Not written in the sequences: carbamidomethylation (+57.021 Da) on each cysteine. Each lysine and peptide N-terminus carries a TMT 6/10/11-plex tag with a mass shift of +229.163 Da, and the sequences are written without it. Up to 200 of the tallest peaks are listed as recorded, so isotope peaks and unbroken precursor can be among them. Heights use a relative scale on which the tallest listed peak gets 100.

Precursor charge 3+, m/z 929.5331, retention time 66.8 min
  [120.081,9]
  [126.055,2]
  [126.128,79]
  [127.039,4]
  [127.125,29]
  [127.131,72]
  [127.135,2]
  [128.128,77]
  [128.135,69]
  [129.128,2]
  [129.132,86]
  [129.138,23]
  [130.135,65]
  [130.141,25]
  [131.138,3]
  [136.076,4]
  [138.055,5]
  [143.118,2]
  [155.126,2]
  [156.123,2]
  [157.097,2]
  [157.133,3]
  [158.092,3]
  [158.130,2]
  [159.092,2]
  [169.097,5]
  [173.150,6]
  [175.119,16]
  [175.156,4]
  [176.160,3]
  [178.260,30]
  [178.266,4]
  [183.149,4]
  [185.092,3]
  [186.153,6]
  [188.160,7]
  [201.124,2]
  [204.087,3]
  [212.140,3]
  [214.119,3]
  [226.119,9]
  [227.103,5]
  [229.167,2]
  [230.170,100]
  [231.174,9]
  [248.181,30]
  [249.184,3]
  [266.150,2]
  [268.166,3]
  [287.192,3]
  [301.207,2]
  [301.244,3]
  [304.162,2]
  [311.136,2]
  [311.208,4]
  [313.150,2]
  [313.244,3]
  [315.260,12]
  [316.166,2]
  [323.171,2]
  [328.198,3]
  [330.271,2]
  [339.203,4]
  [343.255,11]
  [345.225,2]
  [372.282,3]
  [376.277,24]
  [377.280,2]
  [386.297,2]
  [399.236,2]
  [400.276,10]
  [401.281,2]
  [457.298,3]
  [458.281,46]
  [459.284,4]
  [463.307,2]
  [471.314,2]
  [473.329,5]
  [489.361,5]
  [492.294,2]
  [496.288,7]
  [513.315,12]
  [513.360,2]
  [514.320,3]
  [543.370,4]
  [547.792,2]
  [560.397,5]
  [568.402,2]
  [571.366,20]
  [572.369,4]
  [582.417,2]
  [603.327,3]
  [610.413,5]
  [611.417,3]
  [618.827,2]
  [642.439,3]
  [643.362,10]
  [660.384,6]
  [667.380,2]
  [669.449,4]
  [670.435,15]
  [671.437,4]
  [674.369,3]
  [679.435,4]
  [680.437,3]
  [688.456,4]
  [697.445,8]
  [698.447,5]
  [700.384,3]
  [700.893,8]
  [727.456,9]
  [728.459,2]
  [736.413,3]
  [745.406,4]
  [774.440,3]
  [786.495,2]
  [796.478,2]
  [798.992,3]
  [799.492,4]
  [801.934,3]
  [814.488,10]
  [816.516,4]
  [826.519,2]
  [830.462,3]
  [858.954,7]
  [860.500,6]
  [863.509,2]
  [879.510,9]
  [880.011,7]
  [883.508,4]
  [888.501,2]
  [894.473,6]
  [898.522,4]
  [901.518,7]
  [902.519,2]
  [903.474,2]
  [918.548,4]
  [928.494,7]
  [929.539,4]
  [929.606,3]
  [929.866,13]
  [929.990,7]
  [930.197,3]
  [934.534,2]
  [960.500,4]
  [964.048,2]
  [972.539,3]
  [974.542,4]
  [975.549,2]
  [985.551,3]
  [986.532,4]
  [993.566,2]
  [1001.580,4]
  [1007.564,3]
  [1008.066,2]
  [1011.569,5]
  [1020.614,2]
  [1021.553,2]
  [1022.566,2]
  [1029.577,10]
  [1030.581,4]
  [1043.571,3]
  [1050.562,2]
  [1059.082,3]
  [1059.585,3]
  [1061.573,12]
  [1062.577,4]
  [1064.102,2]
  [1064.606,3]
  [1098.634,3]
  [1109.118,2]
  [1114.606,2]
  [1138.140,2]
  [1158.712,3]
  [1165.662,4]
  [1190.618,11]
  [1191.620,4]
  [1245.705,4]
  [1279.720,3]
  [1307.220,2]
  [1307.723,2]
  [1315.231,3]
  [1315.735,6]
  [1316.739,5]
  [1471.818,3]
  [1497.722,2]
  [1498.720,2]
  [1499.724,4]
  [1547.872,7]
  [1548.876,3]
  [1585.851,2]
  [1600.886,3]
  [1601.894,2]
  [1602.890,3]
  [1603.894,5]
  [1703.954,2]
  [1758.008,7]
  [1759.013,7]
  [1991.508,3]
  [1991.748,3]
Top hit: LDLVGSSQPIKESNSLFPAGIR - 0.99
Formula: C119[13C]8H210N30[15N]2O37
Theoretical neutral mass: 2785.5744 Da
Intensity explained: 70%
Cleavages seen: 18 of 21
Order not fixed by the main ion series: P9-I10, P18-A19, G20-I21
Identified fragments: 120.081: immonium F; 126.128: reporter; 127.125: reporter; 127.131: reporter; 127.135: reporter; 128.128: reporter; 128.135: reporter; 129.128: reporter; 129.132: reporter; 129.138: reporter; 130.135: reporter; 130.141: reporter; 131.138: reporter; 158.092: y_1-NH3; 175.119: y_1; 226.119: int PAG; 230.170: tag ion; 231.174: tag ion 13C; 313.150: int SQP; 315.260: a_1; 316.166: int FPA; 328.198: y_3-NH3; 339.203: int QPI; 343.255: b_1; 345.225: y_3; 399.236: y_4-NH3; 458.281: b_2; 459.284: b_2 13C; 496.288: y_5-NH3; 513.315: y_5; 514.320: y_5 13C; 543.370: a_3; 568.402: int PIK; 571.366: b_3; 572.369: b_3 13C; 642.439: a_4; 643.362: y_6-NH3; 660.384: y_6; 670.435: b_4; 671.437: b_4 13C; 697.445: int PIKE; 698.447: int PIKE 13C; 727.456: b_5; 728.459: b_5 13C; 774.440: y_12²⁺; 786.495: a_6; 796.478: b_6-H2O; 798.992: b_11²⁺; 799.492: b_11²⁺ 13C; 814.488: b_6; 860.500: y_8; 863.509: b_12²⁺; 879.510: y_14²⁺; 880.011: y_14²⁺ 13C; 883.508: b_7-H2O; 898.522: b_13-NH3²⁺; 901.518: b_7; 902.519: b_7 13C; 929.539: precursor³⁺; 929.866: precursor³⁺ 13C; 930.197: precursor³⁺ 13C2; 934.534: y_15-H2O²⁺; 964.048: b_14²⁺; 974.542: y_9; 975.549: y_9 13C; 1001.580: a_8; 1007.564: b_15²⁺; 1008.066: b_15²⁺ 13C; 1011.569: b_8-H2O; 1029.577: b_8; 1030.581: b_8 13C; 1043.571: y_10-H2O; 1050.562: y_18-NH3²⁺; 1059.082: y_18²⁺; 1059.585: y_18²⁺ 13C; 1061.573: y_10; 1062.577: y_10 13C; 1064.102: b_16²⁺; 1064.606: b_16²⁺ 13C; 1190.618: y_11; 1191.620: y_11 13C; 1547.872: y_12; 1548.876: y_12 13C; 1758.008: y_14; 1759.013: y_14 13C

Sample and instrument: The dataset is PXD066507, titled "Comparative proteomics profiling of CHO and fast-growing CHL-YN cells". This one is from Cricetulus griseus. Experimental condition: tmt channels: CHO-K1-IgG cells, CHL-YN-IgG cells, lung tissue (triplicates); fraction: 24. Protease used: trypsin. Instrument: Orbitrap Fusion Lumos, HCD.